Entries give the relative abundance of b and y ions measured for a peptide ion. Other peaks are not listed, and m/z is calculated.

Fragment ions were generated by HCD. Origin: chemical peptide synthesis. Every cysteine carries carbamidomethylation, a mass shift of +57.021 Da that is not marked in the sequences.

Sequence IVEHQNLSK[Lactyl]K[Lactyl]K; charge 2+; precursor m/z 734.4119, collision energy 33
147.1128 15 y_1
213.1598 28 b_2
347.2289 62 y_2
563.8144 100 y_8^2+
634.3770 24 y_4
677.8699 34 y_10^2+
721.3628 20 b_6
861.5040 22 y_6
989.5626 61 y_7
1255.6641 44 y_9

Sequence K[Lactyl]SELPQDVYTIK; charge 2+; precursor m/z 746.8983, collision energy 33
147.1128 22 y_1
260.1969 6 y_2
288.1554 38 b_2
361.2445 8 y_3
378.2003 1 b_6^2+
417.1980 71 b_3
435.7138 1 b_7^2+
482.2609 6 y_8^2+
524.3079 16 y_4
530.2820 9 b_4
623.3763 10 y_5
738.4033 6 y_6
866.4618 3 y_7
870.4203 2 b_7
963.5146 100 y_8
969.4888 1 b_8
1076.5986 16 y_9
1205.6412 13 y_10
1233.5997 1 b_10
1292.6732 12 y_11

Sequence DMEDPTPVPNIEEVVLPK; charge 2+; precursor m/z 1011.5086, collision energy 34
147.1128 19 y_1
244.1656 90 y_2
247.0747 58 b_2
357.2496 26 y_3
376.1173 26 b_3
456.3181 12 y_4
491.1442 23 b_4
555.3865 8 y_5
569.3293 37 y_10^2+
588.1970 9 b_5
667.3900 3 y_12^2+
684.4291 8 y_6
689.2447 15 b_6
717.9138 5 y_13^2+
813.4716 14 y_7
885.3658 7 b_8
1040.5986 4 y_9
1137.6514 100 y_10
1236.7198 5 y_11
1333.7726 62 y_12
1434.8203 6 y_13
1531.8730 13 y_14

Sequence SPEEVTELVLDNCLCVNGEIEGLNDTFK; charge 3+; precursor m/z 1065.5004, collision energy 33
147.1128 82 y_1
185.0921 28 b_2
294.1812 40 y_2
314.1347 20 b_3
395.2289 22 y_3
443.1772 58 b_4
624.2988 52 y_5
737.3828 51 y_6
772.3359 34 b_7
794.4043 100 y_7
885.4200 56 b_8
923.4469 56 y_8
984.4884 60 b_9
1036.5310 44 y_9
1222.5950 46 y_11
1336.6379 41 y_12
1486.6730 26 b_13

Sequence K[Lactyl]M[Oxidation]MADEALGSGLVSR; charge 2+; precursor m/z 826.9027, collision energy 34
175.1190 100 y_1
262.1510 16 y_2
348.1588 17 b_2
361.2194 9 y_3
479.1992 15 b_3
552.2882 41 y_11^2+
665.2633 17 b_5
675.3784 31 y_7
788.4625 15 y_8
859.4996 17 y_9
988.5422 23 y_10
1103.5691 28 y_11
1174.6062 21 y_12
1305.6467 16 y_13